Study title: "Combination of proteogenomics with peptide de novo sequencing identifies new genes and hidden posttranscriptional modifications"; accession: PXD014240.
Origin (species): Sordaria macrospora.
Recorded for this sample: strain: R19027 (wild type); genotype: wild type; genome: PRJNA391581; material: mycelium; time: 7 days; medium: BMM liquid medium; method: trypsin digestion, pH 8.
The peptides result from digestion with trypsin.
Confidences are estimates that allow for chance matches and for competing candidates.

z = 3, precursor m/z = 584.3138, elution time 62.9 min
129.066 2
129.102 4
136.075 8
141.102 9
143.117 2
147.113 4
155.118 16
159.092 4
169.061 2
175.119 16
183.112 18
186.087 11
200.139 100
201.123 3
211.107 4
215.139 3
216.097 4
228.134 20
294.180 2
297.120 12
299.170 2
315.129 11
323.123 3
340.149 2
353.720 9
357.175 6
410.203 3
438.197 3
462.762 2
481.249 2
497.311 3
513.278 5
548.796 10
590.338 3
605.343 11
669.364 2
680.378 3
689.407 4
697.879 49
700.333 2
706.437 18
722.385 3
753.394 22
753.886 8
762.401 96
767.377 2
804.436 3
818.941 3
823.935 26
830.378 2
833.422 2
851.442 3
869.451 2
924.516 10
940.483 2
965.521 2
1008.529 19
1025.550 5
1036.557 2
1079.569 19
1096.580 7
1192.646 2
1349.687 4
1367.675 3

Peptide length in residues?
The peptide has 15 residues.

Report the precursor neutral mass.
M = (m/z − 1.00728) × 3 = 1749.920 Da.

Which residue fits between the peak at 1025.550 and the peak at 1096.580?
Difference 71.030, in line with alanine (A) (residue mass 71.037).

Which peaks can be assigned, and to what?
175.12 (y1 +R); 706.44 (y5); 353.72 (y5^2+); 1025.55 (y8 +GFD); 513.28 (y8^2+); 1096.58 (y9 +A); 548.80 (y9^2+); 605.34 (y10^2+ +I); 669.36 (y11^2+ +Q); 697.88 (y12^2+ +G); 762.40 (y13^2+ +E); 818.94 (y14^2+ +I); 228.13 (b2 +NI); 357.18 (b3 +E); 590.34 (y4-NH3); 689.41 (y5-NH3); 804.44 (y6-NH3); 1008.53 (y8-NH3); 1079.57 (y9-NH3); 1192.65 (y10-NH3); 753.39 (y13-H2O^2+); 753.89 (y13-NH3^2+); 211.11 (b2-NH3); 340.15 (b3-NH3); 200.14 (a2); 129.07 (int(AG)); 186.09 (int(GQ)); 297.12 (int(EGQ-H2O)); 299.17 (int(GQI)); 315.13 (int(EGQ)); 136.08 (imm(Y))

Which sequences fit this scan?
NIEGQIAGFDVYLRR
Probability: 99%

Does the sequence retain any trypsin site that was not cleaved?
1 found, after R14.

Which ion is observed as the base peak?
The signal at m/z 200.139 corresponds to a2, namely the first 2 residues (NI), charge 1+, minus CO.

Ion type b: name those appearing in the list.
b2 and b3.

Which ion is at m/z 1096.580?
Peak m/z 1096.580 -> y9: the last 9 residues (AGFDVYLRR), charge 1+.